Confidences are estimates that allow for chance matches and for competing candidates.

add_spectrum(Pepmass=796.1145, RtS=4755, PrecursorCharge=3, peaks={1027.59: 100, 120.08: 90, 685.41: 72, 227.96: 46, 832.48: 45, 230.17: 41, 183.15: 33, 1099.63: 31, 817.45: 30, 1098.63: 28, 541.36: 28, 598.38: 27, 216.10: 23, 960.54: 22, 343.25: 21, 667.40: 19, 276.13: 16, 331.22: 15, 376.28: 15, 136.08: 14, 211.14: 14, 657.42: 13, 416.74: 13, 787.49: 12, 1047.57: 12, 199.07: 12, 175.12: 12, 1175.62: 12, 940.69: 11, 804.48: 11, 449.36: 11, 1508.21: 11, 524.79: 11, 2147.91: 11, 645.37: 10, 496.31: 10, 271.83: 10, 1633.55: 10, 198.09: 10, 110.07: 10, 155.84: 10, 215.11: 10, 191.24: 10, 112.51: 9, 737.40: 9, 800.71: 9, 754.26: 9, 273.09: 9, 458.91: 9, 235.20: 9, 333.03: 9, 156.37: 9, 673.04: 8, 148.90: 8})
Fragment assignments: 175.12 is y1 +R, 645.37 is y6, 817.45 is y8 +TA, 1027.59 is y10 +PL, 1098.63 is y11 +A, 331.22 is b1 +(+229.16)-T, 541.36 is b3 +PI, 598.38 is b4 +G, 685.41 is b5 +S, 832.48 is b6 +F, 960.54 is b7 +Q, 1047.57 is b8 +S, 1175.62 is b9 +Q, 667.40 is b5-H2O, 657.42 is a5, 804.48 is a6, 183.15 is internal PI-CO, 198.09 is internal QS-H2O, 211.14 is internal PI, 216.10 is internal QS, 276.13 is internal FQ, 120.08 is imm(F), 230.17 is cleaved tag, 1099.63 is y11 isotope
Candidate sequences:
- (+229.16)-TPIGSFQSQLAPLTATQLGAR | 0.99
PTMs: a TMT 6/10/11-plex tag on the N-terminus
Calculated mass: 2385.3219 Da
Explained intensity: 67%
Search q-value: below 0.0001
Protein match: Acetyl-CoA acetyltransferase 1, isoform A (Acat1, Q9W3N9)
Order taken from the database: P2-I3, P12-L13, T14-A15, T16-A20

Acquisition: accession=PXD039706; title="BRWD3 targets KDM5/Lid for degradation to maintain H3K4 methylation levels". Sample origin: Drosophila melanogaster. Enzyme: trypsin. The instrument was Orbitrap Fusion, and the fragmentation method was HCD.